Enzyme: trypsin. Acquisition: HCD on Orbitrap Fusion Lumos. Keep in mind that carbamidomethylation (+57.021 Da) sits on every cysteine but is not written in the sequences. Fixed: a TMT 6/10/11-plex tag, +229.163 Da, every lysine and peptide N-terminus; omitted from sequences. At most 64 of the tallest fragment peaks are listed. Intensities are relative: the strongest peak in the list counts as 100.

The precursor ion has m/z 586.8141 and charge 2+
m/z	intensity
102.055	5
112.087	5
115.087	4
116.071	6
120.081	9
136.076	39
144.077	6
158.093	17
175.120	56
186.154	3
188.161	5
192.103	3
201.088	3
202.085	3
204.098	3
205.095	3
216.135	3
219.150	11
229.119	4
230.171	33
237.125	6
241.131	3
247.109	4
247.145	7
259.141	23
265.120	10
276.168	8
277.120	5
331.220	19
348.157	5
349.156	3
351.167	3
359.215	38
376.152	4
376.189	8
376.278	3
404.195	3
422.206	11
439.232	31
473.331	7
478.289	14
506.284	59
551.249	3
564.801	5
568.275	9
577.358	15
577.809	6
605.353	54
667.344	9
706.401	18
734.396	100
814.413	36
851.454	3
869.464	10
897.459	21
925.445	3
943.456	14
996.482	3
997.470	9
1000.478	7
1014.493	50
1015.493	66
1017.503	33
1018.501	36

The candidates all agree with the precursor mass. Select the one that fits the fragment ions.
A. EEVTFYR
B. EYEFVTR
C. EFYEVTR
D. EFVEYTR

Candidate D.

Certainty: very high
Fragment matches:
m/z 175.120: y1+
m/z 276.168: y2+
m/z 439.232: y3+
m/z 568.275: y4+
m/z 667.344: y5+
m/z 814.413: y6+
m/z 359.215: b1+
m/z 506.284: b2+
m/z 605.353: b3+
m/z 734.396: b4+
m/z 897.459: b5+
m/z 158.093: y1-NH3+
m/z 259.141: y2-NH3+
m/z 422.206: y3-NH3+
m/z 551.249: y4-NH3+
m/z 331.220: a1+
m/z 478.289: a2+
m/z 577.358: a3+
m/z 706.401: a4+
m/z 869.464: a5+
m/z 577.809: prec-H2O++
m/z 219.150: internal FV-CO
m/z 229.119: internal VE
m/z 237.125: internal YT-CO
m/z 247.109: internal YT-H2O
m/z 247.145: internal FV
m/z 265.120: internal YT
m/z 376.189: internal FVE
m/z 102.055: E immonium
m/z 112.087: R-NH3 immonium
m/z 120.081: F immonium
m/z 136.076: Y immonium
m/z 230.171: tag ion